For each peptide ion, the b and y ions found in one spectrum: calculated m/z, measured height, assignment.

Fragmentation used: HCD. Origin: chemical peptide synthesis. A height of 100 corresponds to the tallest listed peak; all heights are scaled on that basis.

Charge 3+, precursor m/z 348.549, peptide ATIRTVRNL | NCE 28
132.1019	1	y1
173.0921	5	b2
221.6423	1	b4 2+
246.1448	1	y2
379.7352	35	y6 2+
402.2459	3	y3
436.2773	72	y7 2+
442.2773	1	b4
456.7723	3	b8 2+
486.8011	100	y8 2+
501.3144	2	y4
602.3621	7	y5

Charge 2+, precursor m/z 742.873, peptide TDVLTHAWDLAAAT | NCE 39
120.0655	39	y1
191.1026	28	y2
217.0819	37	b2
316.1503	28	b3
333.1768	1	y4
429.2344	6	b4
520.2458	17	b9 2+
530.2820	8	b5
576.7878	4	b10 2+
667.3409	19	b6
738.3781	43	b7
924.4574	12	b8
1039.4844	100	b9
1152.5684	24	b10
1223.6055	11	b11
1294.6426	3	b12

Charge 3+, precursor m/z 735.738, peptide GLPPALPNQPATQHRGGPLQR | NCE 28
171.1128	2	b2
175.1190	3	y1
268.1656	6	b3
436.2554	4	b5
549.3395	15	b6
659.3604	8	y12 2+
723.3896	2	y13 2+
780.4111	2	y14 2+
828.9375	100	y15 2+
885.4796	14	y16 2+
920.9981	8	y17 2+
969.5245	75	y18 2+
1018.0508	17	y19 2+

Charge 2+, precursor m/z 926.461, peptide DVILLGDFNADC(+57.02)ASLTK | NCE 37
147.1128	5	y1
215.1026	88	b2
248.1605	14	y2
328.1867	100	b3
361.2445	7	y3
433.2078	1	y8 2+
441.2708	20	b4
448.2766	17	y4
519.3137	8	y5
554.3548	1	b5
679.3444	17	y6
794.3713	11	y7
865.4084	10	y8
979.4513	7	y9
1126.5198	7	y10
1241.5466	3	y11
1298.5681	17	y12
1411.6522	7	y13